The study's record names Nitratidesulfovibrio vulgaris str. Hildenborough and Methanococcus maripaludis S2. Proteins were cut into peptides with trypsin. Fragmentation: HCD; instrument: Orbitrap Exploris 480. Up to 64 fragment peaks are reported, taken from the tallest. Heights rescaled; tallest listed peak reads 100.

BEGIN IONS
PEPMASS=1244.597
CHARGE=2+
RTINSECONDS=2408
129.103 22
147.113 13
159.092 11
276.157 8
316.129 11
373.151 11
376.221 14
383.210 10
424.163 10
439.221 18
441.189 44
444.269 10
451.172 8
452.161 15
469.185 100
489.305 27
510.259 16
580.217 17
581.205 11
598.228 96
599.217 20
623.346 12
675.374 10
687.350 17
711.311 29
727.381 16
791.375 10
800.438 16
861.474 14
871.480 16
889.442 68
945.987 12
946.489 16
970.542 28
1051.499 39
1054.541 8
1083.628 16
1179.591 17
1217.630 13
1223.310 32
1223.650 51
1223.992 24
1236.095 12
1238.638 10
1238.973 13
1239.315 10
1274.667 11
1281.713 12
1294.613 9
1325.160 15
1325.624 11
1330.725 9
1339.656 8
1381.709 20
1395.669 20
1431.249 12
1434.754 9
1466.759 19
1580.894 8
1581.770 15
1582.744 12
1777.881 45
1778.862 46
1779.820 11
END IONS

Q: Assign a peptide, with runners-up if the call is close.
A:
- (-17.03)-QNGWEIPVWTDKPESDIAYEK (99%)

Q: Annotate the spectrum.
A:
* 129.103 = y(1)-18
* 147.113 = y(1)
* 159.092 = Imm-W
* 276.157 = y(2)
* 316.129 = int(WE)
* 373.151 = int(GWE)
* 383.210 = int(PVW)
* 439.221 = y(3)
* 441.189 = a(4)
* 451.172 = b(4)-18
* 452.161 = b(4)-17
* 469.185 = b(4)
* 510.259 = y(4)
* 580.217 = b(5)-18
* 581.205 = b(5)-17
* 598.228 = b(5)
* 623.346 = y(5)
* 711.311 = b(6)
* 727.381 = int(PVWTDK)
* 791.375 = y(13)^2+
* 889.442 = y(15)^2+
* 945.987 = y(16)^2+
* 946.489 = y(16)^2+ isotope
* 1051.499 = y(9)
* 1179.591 = y(10)
* 1236.095 = prec-17^2+
* 1294.613 = y(11)
* 1395.669 = y(12)
* 1581.770 = y(13)
* 1777.881 = y(15)
Likely also present: KAMLQDIAVLTGGQVVSEDM(+15.99)GIKLENISVADLGTAK, 3+, precursor 1244.33. Ions: y(4) 376.221, b(4) 444.269, y(5) 489.305, y(7) 675.374, b(6) 687.350, b(7) 800.438, y(9) 861.474, b(8) 871.480, b(9) 970.542, b(10) 1083.628, y(13) 1330.725